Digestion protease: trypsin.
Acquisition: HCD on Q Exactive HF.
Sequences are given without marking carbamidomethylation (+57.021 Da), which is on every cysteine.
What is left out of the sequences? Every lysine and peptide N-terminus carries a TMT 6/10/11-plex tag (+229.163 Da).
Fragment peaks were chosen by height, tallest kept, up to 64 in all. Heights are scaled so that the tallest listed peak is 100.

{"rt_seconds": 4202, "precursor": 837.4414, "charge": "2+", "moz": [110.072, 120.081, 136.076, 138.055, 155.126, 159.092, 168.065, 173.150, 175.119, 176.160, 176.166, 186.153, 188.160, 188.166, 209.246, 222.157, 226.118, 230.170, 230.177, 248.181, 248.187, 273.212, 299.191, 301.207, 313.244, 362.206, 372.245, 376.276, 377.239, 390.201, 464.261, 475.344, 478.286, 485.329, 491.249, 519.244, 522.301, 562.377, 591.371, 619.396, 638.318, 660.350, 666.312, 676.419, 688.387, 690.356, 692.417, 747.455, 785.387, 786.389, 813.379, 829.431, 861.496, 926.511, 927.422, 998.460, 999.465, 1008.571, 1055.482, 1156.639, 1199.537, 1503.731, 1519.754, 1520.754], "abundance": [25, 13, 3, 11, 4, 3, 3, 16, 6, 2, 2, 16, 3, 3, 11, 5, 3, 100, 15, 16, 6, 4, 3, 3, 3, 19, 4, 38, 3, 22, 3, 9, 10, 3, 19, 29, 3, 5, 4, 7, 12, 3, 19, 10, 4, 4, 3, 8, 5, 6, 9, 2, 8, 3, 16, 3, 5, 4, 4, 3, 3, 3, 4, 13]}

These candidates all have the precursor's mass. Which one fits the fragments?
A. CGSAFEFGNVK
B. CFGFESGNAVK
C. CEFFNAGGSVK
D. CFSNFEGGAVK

Answer: C

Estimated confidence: 0.99
Assignments:
Imm-F	120.081
tag ion	230.170
a(1)	362.206
y(1)	376.276
b(1)	390.201
y(2)	475.344
a(2)	491.249
b(2)	519.244
y(3)	562.377
y(4)	619.396
a(3)	638.318
b(3)	666.312
y(5)	676.419
y(6)	747.455
a(4)	785.387
b(4)	813.379
y(7)	861.496
b(5)	927.422
b(6)	998.460
y(8)	1008.571
b(7)	1055.482
b(9)	1199.537